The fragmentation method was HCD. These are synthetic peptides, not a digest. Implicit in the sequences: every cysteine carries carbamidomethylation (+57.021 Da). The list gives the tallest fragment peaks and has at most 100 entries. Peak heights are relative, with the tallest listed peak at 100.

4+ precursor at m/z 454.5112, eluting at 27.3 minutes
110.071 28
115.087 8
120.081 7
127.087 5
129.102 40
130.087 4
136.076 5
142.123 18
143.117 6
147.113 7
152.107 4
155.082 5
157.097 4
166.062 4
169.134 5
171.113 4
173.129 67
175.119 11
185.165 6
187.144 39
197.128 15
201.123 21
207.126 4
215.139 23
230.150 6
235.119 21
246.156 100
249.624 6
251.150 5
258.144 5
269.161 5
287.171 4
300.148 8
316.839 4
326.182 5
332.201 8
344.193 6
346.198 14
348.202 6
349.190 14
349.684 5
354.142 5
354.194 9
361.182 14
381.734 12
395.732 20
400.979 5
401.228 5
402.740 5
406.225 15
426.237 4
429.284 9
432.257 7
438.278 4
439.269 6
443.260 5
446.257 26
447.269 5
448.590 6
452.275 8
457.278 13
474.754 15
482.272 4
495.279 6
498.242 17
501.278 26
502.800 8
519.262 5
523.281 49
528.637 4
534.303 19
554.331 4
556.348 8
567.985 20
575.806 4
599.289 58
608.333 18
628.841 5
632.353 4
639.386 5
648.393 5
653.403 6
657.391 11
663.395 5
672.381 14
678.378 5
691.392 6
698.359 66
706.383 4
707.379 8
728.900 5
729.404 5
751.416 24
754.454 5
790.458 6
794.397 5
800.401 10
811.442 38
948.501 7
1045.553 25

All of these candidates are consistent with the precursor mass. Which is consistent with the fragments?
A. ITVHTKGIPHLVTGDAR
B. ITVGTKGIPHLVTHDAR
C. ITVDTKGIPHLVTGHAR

Candidate B: ITVGTKGIPHLVTHDAR.

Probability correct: 0.99
Ions assigned:
  110.071 imm(H)
  129.102 internal VG-28
  143.117 internal GI-28
  157.097 internal VG
  171.113 internal GI
  173.129 internal TV-28
  175.119 y1
  187.144 a2
  197.128 b2-18
  201.123 internal TV
  207.126 internal PH-28
  215.139 b2
  230.150 internal TK
  235.119 internal PH
  246.156 y2
  249.624 y4^2
  251.150 internal HL
  258.144 internal TVG
  269.161 internal GTK-18
  287.171 internal GTK
  300.148 y5^2
  316.839 y8^3
  344.193 internal GTKG
  348.202 internal IPH
  349.190 y9^3
  349.684 y6^2
  354.142 internal THD
  361.182 y3
  400.979 y15^4
  401.228 y15^4 M+1
  406.225 y7^2
  426.237 y16^4
  447.269 internal PHLV
  448.590 y12^3
  474.754 y8^2
  482.272 y13^3
  498.242 y4
  501.278 y14^3
  502.800 b10^2
  523.281 y9^2
  534.303 y15^3
  567.985 y16^3
  599.289 y5
  608.333 y11^2
  639.386 b7-18
  657.391 b7
  672.381 y12^2
  698.359 y6
  751.416 y14^2
  811.442 y7
  948.501 y8
  1045.553 y9